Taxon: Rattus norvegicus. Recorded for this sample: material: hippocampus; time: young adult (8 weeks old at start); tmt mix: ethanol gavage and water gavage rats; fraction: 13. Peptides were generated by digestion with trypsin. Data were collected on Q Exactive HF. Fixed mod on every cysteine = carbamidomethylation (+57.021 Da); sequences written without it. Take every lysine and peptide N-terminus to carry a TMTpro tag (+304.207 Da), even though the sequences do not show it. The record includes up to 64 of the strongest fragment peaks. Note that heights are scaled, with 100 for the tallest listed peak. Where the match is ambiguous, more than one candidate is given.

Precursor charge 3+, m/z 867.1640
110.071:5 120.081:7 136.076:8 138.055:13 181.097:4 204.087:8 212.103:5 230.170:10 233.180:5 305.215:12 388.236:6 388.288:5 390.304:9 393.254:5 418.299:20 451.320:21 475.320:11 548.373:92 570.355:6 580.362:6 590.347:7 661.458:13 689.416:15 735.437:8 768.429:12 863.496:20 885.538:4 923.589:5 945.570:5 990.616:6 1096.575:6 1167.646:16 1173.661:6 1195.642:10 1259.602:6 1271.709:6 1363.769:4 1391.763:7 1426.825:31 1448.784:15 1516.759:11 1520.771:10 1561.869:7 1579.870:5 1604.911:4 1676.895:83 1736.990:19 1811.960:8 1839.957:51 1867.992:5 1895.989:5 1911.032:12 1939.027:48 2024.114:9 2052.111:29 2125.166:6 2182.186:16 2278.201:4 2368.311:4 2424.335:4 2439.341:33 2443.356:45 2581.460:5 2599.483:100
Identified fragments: none made
ID: not identified
Precursor neutral mass: 2598.470 Da